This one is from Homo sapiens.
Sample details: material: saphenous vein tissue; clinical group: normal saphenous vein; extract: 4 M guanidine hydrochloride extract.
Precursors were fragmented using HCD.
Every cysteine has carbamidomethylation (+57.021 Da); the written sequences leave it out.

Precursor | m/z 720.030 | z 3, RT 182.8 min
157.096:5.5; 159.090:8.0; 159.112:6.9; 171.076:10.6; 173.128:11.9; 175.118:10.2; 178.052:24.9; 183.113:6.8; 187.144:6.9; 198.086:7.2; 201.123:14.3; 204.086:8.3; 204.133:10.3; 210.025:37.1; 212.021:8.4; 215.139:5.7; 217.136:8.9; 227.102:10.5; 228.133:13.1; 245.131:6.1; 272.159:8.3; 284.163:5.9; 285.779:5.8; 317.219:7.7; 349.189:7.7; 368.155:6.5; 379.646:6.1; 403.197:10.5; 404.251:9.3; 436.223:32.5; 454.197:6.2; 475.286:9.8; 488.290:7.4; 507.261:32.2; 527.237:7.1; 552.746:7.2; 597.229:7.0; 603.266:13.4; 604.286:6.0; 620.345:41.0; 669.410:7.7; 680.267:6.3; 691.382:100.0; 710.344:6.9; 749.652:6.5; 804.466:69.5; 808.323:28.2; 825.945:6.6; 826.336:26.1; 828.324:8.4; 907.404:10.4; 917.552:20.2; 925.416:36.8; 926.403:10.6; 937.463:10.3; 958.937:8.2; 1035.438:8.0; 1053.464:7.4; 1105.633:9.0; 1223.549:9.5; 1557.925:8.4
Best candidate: EN(deam)TNHTQVQSTLLALASMAK, probability 55% or ENTN(deam)HTQVQSTLLALASMAK, probability 45%
The peaks do not settle the modification site.
Protein match: Calponin-1 (CNN1, P51911)
Labelled peaks for the leading candidate: 349.19 [y3] | 436.22 [y4] | 507.26 [y5] | 620.35 [y6] | 691.38 [y7] | 804.47 [y8] | 917.55 [y9] | 1105.63 [y11] | 597.23 [b5] | 826.34 [b7] | 1053.46 [b9] | 527.24 [b9^2] | 201.12 [y2-NH3] | 245.13 [y5-H2O^2] | 680.27 [b6-H2O] | 808.32 [b7-H2O] | 454.20 [b8-H2O^2] | 187.14 [TL-CO internal] | 215.14 [TL internal] | 228.13 [QV internal]